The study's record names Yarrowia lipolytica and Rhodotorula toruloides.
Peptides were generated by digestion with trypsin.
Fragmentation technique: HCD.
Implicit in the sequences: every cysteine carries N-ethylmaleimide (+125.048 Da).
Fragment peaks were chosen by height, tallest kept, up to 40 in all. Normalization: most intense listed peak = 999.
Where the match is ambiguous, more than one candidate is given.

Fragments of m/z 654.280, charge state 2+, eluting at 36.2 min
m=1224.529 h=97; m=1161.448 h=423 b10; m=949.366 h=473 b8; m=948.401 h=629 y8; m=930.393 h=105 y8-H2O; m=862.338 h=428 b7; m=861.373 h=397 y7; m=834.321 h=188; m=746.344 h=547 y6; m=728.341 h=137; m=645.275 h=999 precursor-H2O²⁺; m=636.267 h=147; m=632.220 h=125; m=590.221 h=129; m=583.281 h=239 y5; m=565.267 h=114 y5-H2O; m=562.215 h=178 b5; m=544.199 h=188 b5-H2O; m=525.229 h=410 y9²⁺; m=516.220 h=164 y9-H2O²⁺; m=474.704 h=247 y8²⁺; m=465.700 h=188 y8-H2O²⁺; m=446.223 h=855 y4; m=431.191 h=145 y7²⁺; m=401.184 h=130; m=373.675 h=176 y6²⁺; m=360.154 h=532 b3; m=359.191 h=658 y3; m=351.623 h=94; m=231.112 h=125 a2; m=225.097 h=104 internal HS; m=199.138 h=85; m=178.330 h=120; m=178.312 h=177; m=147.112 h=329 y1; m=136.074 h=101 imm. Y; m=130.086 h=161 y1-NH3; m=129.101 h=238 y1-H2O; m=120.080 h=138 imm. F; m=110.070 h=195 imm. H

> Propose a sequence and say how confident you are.
* (pyro)-QFTSDYHSPDK [confident, 99%]

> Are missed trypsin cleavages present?
No site was missed.